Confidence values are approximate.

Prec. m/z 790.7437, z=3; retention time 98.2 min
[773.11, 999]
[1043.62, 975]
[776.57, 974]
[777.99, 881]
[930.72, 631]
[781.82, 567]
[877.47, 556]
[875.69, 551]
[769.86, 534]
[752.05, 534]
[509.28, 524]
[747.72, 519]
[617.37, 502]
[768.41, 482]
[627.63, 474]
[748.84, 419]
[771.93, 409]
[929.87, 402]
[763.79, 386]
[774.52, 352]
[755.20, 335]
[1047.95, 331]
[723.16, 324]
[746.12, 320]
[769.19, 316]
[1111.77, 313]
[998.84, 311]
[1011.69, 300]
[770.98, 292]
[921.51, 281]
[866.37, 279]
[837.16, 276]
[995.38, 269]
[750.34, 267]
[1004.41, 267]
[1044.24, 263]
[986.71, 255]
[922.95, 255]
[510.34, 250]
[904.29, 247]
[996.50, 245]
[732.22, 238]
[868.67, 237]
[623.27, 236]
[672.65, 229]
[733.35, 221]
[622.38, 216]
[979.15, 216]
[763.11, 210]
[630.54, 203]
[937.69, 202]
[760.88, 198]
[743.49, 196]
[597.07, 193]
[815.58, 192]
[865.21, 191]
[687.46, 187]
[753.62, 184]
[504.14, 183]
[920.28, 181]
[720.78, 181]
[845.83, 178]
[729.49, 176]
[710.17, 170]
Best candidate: (+43.01)-IKELQARIEELEEEIEAER (0.35) or (+43.01)-LKELQARIEELEEELEAER (0.35) or IK(+43.01)ELQARIEELEEEIEAER (0.15)
Identified fragments for the leading candidate:
y4+	504.14
y5+	617.37
y7+	875.69
y8+	1004.41
y15++	922.95
y16++	979.15
y17++	1043.62
b10++	627.63
b14++	877.47
b16++	998.84
b14-H2O++	868.67

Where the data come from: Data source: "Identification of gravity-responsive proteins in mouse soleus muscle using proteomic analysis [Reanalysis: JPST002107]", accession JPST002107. The sample was sourced from Mus musculus. Enzymatic digestion was performed using trypsin. Setup: LTQ Orbitrap Elite, CID. Fragment m/z values are accurate only to about 0.5.